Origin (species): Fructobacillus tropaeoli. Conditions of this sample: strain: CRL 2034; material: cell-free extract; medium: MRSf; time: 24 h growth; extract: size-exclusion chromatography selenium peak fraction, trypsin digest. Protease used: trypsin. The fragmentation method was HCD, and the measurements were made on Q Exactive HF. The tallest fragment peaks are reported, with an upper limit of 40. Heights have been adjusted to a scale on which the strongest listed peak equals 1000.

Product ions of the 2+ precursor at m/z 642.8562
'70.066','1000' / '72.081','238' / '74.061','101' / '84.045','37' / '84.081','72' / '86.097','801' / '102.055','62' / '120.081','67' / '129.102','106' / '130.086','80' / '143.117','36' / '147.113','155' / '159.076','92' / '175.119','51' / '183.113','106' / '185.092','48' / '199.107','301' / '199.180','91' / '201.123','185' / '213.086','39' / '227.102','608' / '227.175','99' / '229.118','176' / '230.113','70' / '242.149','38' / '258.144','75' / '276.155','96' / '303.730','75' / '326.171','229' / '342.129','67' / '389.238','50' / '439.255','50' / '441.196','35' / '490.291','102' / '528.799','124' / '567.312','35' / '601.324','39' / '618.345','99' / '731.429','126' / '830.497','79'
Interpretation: IDPEVLQTIEK, secure
Calculated monoisotopic mass: 1283.6973 Da
Protein match: Lipid II isoglutaminyl synthase (glutamine-hydrolyzing) subunit MurT (murT, A0ABN9YR57)
Species: Fructobacillus tropaeoli
Precursor neutral mass: 1283.698 Da
Order not shown by the fragments: I1-D2
Fragment ions:
'70.066','1000' imm. P / '72.081','238' imm. V / '74.061','101' imm. T / '84.045','37' imm. E-H2O / '84.081','72' imm. K-NH3 / '86.097','801' imm. L/I / '102.055','62' imm. E / '120.081','67' ? / '129.102','106' y_1-H2O / '130.086','80' y_1-NH3 / '143.117','36' ? / '147.113','155' y_1 / '159.076','92' ? / '175.119','51' ? / '183.113','106' ? / '185.092','48' DP-CO internal / '199.107','301' PE-CO internal / '199.180','91' ? / '201.123','185' a_2 / '213.086','39' DP internal / '227.102','608' PE internal / '227.175','99' ? / '229.118','176' b_2 / '230.113','70' QT internal / '242.149','38' LQ internal / '258.144','75' y_2-H2O / '276.155','96' y_2 / '303.730','75' ? / '326.171','229' b_3 / '342.129','67' DPE internal / '389.238','50' y_3 / '439.255','50' PEVL internal / '441.196','35' DPEV internal / '490.291','102' y_4 / '528.799','124' y_9²⁺ / '567.312','35' PEVLQ internal / '601.324','39' y_5-NH3 / '618.345','99' y_5 / '731.429','126' y_6 / '830.497','79' y_7